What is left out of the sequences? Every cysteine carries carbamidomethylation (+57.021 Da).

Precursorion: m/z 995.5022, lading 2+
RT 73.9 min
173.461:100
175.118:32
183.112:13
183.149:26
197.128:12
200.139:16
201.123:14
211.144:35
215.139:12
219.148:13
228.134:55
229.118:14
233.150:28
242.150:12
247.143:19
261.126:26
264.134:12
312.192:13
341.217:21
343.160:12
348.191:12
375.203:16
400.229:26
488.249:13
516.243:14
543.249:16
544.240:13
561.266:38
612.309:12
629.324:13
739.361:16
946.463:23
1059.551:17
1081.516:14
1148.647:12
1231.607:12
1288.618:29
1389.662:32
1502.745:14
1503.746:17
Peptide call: LNIM[Oxidation]LTGGDLPDSMILDR [99%]
PTMs: oxidation on M4
Formula: C84H144N22O29S2
Bond coverage: 8 of 17
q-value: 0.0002
Residues whose order the peaks leave open: L1-N2, G7-D9, P11-D17
Ion assignments: 228.134 b2 | 175.118 y1 | 1389.662 y13 | 1288.618 y12 | 946.463 y8 | 341.217 b3 | 1503.746 y14 13C | 1059.551 y9 | 200.139 a2 | 1502.745 y14 | 544.240 internal PDSMI | 488.249 b4 | 343.160 internal GGDL

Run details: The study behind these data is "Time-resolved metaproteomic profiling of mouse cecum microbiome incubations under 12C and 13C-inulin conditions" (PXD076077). The sample was digested using trypsin. Instrument: Orbitrap Fusion (fragmentation by HCD).